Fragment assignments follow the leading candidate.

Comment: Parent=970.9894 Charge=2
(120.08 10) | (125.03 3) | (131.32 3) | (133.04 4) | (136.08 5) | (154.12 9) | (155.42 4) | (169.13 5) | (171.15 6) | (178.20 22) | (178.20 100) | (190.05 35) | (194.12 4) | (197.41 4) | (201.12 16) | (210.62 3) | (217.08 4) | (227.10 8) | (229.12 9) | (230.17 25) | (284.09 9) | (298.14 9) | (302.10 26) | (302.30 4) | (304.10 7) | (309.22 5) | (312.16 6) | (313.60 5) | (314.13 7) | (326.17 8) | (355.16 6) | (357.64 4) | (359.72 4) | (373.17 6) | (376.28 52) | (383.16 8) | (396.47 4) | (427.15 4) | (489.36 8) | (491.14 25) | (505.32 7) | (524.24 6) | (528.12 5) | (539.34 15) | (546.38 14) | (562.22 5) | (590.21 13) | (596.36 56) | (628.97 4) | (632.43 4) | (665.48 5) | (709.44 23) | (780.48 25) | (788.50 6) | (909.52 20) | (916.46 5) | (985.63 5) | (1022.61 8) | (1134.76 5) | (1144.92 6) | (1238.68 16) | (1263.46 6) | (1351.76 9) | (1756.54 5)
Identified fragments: immonium Y at 136.08; b1 at 190.05; internal-LD-CO at 201.12; internal-DT at 217.08; internal-LD at 229.12; cleaved tag at 230.17; internal-EGD-H2O at 284.09; internal-EGD at 302.10; y1 at 376.28; b4-CH4SO at 427.15; b4 at 491.14; y2 at 539.34; a5 at 562.22; b5 at 590.21; y3 at 596.36; y4 at 709.44; y5 at 780.48; y6 at 909.52; y7 at 1022.61; y9 at 1238.68; y10 at 1351.76
Match: [+42.0106]-M[+15.9949]EGDVLDTLEALGYK[+229.1629] [0.99]
Modified residues: acetylation on the N-terminus, oxidation on M1 and a TMT 6/10/11-plex tag on K15
Chemical formula: C82[13C]4H138N17[15N]O30S
Theoretical neutral mass: 1939.9652 Da
Error: -0.5 ppm
Cleavages seen: 11 of 14
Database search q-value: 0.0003
Source protein: Protein FAM98B (Fam98b, Q80VD1)
Protein's organism: Mus musculus
Order not shown by the fragments: E2-D4, D7-T8

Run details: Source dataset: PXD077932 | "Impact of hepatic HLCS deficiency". Sample from Mus musculus. The sample: run type: fraction series; material: liver; genotype: Hlcs floxed; time: 24 h fasted; tmt mix: eGFP-injected control and iCre-injected Hlcs liver knockout; fraction: 17. Digestion enzyme: trypsin. Instrument used: Orbitrap Fusion Lumos. Fragmentation used: HCD.